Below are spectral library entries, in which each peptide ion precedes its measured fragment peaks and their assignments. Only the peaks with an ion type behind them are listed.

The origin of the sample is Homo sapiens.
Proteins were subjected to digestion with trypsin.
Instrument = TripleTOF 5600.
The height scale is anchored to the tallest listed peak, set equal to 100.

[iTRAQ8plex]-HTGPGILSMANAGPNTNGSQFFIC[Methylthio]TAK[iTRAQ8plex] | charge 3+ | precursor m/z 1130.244
216.100 33 int NT
269.126 11 int GPN
377.713 11 b5++
414.280 36 a1+
442.271 59 b1+
451.317 88 y1+
522.357 38 y2+
525.308 60 b2-H2O+
534.318 20 b8++
543.312 20 b2+
582.333 10 b3-H2O+
600.343 24 b3+
623.415 17 y3+
692.369 15 b11++
727.898 13 b12++
754.404 24 b5+
772.402 100 y4+
885.469 50 y5+
980.576 37 b7+
1032.553 39 y6+
1179.642 24 y7+
1307.663 13 y8+
1383.739 25 b11+
1454.766 17 b12+
1511.793 26 b13+
Confidence: 99%

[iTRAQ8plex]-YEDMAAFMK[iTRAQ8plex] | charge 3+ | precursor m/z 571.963
136.077 14 immonium Y
247.076 3 int DM
305.211 15 whole tag
440.274 7 a1+
451.316 100 y1+
468.273 22 b1+
582.356 49 y2+
597.315 7 b2+
712.343 90 b3+
729.423 22 y3+
800.463 7 y4+
815.391 4 a4+
843.381 29 b4+
914.423 34 b5+
985.453 29 b6+
Confidence: 99%